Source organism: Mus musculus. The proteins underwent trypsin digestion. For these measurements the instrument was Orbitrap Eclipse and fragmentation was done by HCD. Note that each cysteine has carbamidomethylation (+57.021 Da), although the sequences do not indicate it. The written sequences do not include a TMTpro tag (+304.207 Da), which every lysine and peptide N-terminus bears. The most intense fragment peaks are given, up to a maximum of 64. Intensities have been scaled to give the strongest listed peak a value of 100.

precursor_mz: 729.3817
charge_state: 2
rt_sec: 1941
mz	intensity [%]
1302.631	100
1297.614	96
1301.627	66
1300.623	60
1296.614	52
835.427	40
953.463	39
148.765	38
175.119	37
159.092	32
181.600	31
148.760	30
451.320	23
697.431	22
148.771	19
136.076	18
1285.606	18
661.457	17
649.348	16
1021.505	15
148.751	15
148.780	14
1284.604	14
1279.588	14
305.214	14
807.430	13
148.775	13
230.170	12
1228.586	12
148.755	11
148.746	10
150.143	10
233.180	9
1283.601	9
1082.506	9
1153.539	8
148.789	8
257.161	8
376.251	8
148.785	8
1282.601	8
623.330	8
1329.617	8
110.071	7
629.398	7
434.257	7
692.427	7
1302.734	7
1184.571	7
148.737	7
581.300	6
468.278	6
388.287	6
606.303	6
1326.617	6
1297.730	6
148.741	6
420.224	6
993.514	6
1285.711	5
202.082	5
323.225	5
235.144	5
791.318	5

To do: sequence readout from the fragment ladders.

Charge 2+ and m/z 729.3817 put the neutral mass of the precursor at 1456.749 Da.

Reading the y ions from the C-terminus, with water plus a proton (19.018) as the start:
y1 175.119: +156.101 = R
y 623.330: +448.211 = a stretch that the mass alone does not identify
y 953.463: +330.133 = a stretch that the mass alone does not identify
y 1082.506: +129.043 = E
MH+ - last y ion: 375.25 = A with the terminal +304.21

From a start of one proton (1.007), the b ions read from the N-terminal end:
b1 376.251: +375.244 = A with the terminal +304.21
b 649.348: +273.097 = a mass that would fit C(+57.02) + L/I, or S + W
b 835.427: +186.079 = W
b 1021.505: +186.078 = W
b 1184.571: +163.066 = Y
The whole peptide (MH+ - H2O) lies 255.17 above the last b ion, matching a mass that would fit R + V

Given the precursor mass, the b ion at 649.348 and the y ion at 953.463 break bonds that are 144.05 apart: a mass that would fit G + S
Given the precursor mass, the b ion at 1184.571 and the y ion at 175.119 break bonds that are 99.07 apart: V

Sequence with mass gaps: AE<gap 144.05>WWYVR.

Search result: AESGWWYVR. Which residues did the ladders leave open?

SG weighs 144.053, for the gap of 144.05.
Peptide mass: 1456.742 Da (calculated).

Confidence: secure, 99%
Peak identities: y1+ = 175.119, y4+ = 623.330, y7+ = 953.463, y8+ = 1082.506, b1+ = 376.251, b4+ = 649.348, b5+ = 835.427, b6+ = 1021.505, b7+ = 1184.571, y2-NH3+ = 257.161, y3-NH3+ = 420.224, y4-NH3+ = 606.303, a5+ = 807.430, a6+ = 993.514, immonium Y = 136.076, immonium W = 159.092, tag ion = 305.214